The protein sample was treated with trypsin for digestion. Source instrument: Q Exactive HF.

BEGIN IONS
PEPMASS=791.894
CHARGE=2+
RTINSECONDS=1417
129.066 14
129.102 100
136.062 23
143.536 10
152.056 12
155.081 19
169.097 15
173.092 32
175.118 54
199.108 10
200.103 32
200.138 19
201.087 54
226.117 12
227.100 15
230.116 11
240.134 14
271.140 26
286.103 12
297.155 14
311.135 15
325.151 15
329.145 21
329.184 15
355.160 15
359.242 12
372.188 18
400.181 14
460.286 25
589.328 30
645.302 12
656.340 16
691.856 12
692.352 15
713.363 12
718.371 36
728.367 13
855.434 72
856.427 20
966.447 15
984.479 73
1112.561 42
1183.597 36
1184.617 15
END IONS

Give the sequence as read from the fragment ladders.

Neutral precursor mass: 1581.773 Da, from m/z 791.894 at charge 2+.

y ions read from the C-terminal end; the starting point is water plus a proton (19.018):
y1 175.118: +156.100 = R
y3 359.242: +184.124 = maybe A + L/I; order not shown
y4 460.286: +101.044 = T
y5 589.328: +129.042 = E
y6 718.371: +129.043 = E
y7 855.434: +137.063 = H
y8 984.479: +129.045 = E
y9 1112.561: +128.082 = K
y10 1183.597: +71.036 = A
Delta mass, final y ion to intact peptide (MH+): 399.18 = a gap, left open

With a proton (1.007) as the starting point, the b ladder from the N-terminus reads:
b2 201.087: +200.080 = maybe A + E, or C + P; order not shown
b ion 329.145: +128.058 = maybe Q, or A + G; order not shown
b ion 400.181: +71.036 = A
b ion 728.367: +328.186 = a gap, left open

Reading, N- to C-terminus: (200.080 Da)(128.058 Da)AAKEHEET(184.124 Da)R (unresolved stretches are given as masses).

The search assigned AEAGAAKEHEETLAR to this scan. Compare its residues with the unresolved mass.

AE accounts for the 200.080 gap (calc. 200.080).
AG accounts for the 128.058 gap (calc. 128.059).
LA accounts for the 184.124 gap (calc. 184.121).
Calculated mass 1581.775 Da; observed 1581.773 Da.

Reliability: 99%
Identified fragments: {"y1": 175.12, "y3": 359.24, "y4": 460.29, "y5": 589.33, "y6": 718.37, "y7": 855.43, "y8": 984.48, "y9": 1112.56, "y10": 1183.60, "y12^2": 656.34, "y13^2": 691.86, "b2": 201.09, "b4": 329.15, "b5": 400.18, "b8": 728.37, "y8-H2O": 966.45, "b4-H2O": 311.14, "a2": 173.09, "a5": 372.19, "int. AG": 129.07, "int. AGA": 200.10, "int. AK": 200.14, "int. AGAA": 271.14, "int. AKE": 329.18, "y13^2+i": 692.35}